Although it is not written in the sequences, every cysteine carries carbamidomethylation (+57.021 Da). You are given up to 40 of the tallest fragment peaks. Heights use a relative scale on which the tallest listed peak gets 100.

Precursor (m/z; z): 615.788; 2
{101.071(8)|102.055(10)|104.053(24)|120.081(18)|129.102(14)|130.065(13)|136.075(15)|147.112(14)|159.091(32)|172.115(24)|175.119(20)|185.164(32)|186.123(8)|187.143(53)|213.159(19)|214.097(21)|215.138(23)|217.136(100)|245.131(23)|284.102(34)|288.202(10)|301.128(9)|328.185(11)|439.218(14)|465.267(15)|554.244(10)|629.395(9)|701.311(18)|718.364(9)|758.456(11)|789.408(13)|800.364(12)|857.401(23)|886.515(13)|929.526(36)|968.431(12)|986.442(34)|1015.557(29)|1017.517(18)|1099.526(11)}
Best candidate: MLEGVFDYEK - very high
PTMs: none; Molecular formula: C56H83N11O18S; Bond coverage: 7 of 9
What each peak is:
102.055 immonium E
104.053 immonium M
120.081 immonium F
129.102 y(1)-H2O
136.075 immonium Y
147.112 y(1)
217.136 a(2)
245.131 b(2)
439.218 y(3)
554.244 y(4)
701.311 y(5)
857.401 y(7)
968.431 y(8)-H2O
986.442 y(8)
1099.526 y(9)

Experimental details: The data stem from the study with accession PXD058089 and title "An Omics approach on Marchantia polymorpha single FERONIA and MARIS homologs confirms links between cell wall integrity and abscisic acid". Sample origin: Marchantia polymorpha. Experimental condition: run type: fraction series; material: thallus with rhizoids; pooled conditions: Tak-1, Tak-2, Mpfer-1, Mpmri-1; extract: strong cation exchange fractionation; fraction: SCX fraction 7. The proteins had been digested by trypsin. Spectra from Q Exactive Plus, fragmentation method HCD.